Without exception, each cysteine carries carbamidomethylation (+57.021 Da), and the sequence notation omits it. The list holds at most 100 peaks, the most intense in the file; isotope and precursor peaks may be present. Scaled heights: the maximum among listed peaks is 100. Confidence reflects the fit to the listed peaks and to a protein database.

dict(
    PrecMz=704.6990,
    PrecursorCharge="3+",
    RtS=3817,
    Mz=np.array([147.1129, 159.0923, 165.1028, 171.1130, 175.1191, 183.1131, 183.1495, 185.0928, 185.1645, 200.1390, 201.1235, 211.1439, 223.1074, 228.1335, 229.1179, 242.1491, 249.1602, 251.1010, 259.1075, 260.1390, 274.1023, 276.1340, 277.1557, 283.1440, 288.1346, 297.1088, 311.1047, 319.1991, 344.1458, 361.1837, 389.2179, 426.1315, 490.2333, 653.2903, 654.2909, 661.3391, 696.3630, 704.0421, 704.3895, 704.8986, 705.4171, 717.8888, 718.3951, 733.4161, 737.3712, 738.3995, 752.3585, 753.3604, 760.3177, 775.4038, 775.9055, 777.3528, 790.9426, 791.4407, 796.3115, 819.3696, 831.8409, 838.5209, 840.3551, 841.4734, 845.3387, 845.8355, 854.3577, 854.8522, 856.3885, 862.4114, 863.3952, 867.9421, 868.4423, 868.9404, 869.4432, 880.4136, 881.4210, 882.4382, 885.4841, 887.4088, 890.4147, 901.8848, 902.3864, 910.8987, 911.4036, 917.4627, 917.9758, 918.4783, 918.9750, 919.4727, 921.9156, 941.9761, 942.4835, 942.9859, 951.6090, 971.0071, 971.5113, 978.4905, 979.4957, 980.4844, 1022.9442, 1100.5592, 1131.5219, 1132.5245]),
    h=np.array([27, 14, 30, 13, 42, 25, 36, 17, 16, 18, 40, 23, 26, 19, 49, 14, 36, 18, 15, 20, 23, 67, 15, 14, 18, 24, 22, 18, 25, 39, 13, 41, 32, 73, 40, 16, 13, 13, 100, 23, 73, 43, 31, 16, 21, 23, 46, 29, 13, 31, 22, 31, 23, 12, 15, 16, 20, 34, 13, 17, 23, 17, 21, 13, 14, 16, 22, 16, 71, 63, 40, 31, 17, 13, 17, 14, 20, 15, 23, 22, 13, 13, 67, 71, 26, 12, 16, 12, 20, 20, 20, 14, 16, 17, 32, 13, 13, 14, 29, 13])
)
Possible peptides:
1. LDDSTDADTNLLGHVLLTAK: 90%
Modified residues: none
Molecular formula: C90H150N24O34
Error: +0.3 ppm
Matched intensity: 13%
Residues the ladder does not order: L1-D2, A7-L11, G13-L17, T18-A19
Assigned peaks: 147.1129 -> y1; 200.1390 -> y2-18; 201.1235 -> a2; 229.1179 -> b2; 319.1991 -> y3; 344.1458 -> b3; 733.4161 -> y14^2; 790.9426 -> y15^2; 791.4407 -> y15^2 13C; 838.5209 -> y8; 841.4734 -> y16^2; 942.4835 -> y18^2; 942.9859 -> y18^2 13C; 951.6090 -> y9

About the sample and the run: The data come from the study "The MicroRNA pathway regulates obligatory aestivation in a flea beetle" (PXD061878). The sample was prepared from Psylliodes chrysocephalus. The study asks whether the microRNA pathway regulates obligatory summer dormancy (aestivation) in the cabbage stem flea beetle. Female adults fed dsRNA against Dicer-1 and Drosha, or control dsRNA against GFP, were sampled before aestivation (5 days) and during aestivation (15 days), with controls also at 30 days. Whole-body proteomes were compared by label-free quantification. Conditions of this sample: material: whole body, adult females (pool of 4). The digesting enzyme was trypsin. Mass spectrometer: Q Exactive. Fragmentation method: HCD.